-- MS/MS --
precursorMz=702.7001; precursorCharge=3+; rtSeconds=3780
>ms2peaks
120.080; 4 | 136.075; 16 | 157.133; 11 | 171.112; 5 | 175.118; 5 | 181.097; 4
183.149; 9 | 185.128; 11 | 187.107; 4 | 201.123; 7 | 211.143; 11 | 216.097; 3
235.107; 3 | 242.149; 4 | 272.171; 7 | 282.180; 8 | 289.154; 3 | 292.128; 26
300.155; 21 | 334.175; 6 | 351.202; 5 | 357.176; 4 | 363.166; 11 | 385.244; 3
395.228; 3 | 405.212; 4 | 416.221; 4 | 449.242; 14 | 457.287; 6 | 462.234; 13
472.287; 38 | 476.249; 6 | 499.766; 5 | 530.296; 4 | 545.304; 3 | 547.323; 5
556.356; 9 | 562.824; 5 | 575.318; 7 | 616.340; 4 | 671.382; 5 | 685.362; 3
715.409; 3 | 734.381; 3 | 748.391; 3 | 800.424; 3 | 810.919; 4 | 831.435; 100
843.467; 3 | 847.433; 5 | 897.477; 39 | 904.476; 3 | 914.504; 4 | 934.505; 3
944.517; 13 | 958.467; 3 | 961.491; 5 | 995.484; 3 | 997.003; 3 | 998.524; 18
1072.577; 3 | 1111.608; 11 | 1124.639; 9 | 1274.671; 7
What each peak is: -
Peptide call: unidentified
Observed mass: 2105.078 Da

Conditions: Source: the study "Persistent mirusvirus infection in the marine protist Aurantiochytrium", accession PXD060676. The study asks whether two mirusvirus-like genomic elements in the marine protist Aurantiochytrium limacinum, an episome (AurliV-1) and a chromosomal integrant (AurliV-2), are expressed and produce virions. Proteomes of cells grown in standard medium and under starvation were compared by label-free DDA and DIA LC-MS/MS to detect and quantify viral proteins. Sample details: organism: Aurantiochytrium limacinum; strain: ATCC MYA-1381. Digestion enzyme: trypsin. How were the spectra acquired? On Orbitrap Fusion Lumos, using HCD.